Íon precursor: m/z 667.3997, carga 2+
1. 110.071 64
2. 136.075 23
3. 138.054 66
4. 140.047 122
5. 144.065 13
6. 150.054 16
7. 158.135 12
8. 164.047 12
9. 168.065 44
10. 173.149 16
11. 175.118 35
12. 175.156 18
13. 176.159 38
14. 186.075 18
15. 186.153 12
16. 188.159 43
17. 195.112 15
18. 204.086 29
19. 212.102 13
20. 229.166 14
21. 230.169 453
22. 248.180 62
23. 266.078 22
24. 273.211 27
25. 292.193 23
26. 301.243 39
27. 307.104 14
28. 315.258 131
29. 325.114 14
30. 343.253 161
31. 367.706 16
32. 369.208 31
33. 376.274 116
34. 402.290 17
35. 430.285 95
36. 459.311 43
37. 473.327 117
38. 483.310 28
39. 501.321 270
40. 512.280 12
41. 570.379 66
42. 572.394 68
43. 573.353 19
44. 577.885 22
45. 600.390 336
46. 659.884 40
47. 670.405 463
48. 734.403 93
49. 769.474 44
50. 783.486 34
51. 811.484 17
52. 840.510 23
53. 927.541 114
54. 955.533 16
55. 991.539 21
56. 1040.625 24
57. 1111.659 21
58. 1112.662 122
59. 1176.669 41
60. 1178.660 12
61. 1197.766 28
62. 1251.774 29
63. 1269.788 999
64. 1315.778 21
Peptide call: [TMT6plex]-ISAVPNM[Oxidation]K[TMT6plex] (0.99)
Formula: C53[13C]8H106N12[15N]2O16S; Theoretical neutral mass: 1332.7841 Da; Mass error: +0.6 ppm; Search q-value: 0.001; Source protein: Large ribosomal subunit protein eL6 (NEMVEDRAFT_v1g236919, A7S4S4); Protein's organism: Nematostella vectensis; Precursor neutral mass: 1332.785 Da
Fragment annotation: 376.27 is y1 | 734.40 is y4 | 367.71 is y4(2+) | 991.54 is y7 | 343.25 is b1 | 430.29 is b2 | 501.32 is b3 | 600.39 is b4 | 811.48 is b6 | 459.31 is y2-CH4SO | 573.35 is y3-CH4SO | 670.41 is y4-CH4SO | 769.47 is y5-CH4SO | 840.51 is y6-CH4SO | 927.54 is y7-CH4SO | 483.31 is b3-H2O | 315.26 is a1 | 402.29 is a2 | 473.33 is a3 | 572.39 is a4 | 783.49 is a6 | 230.17 is tag ion

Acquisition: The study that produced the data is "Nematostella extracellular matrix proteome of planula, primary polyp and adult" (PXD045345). Organism(s): Nematostella vectensis. Experimental condition: material: decellularized mesoglea (extracellular matrix). Digested with trypsin. The instrument used was Q Exactive.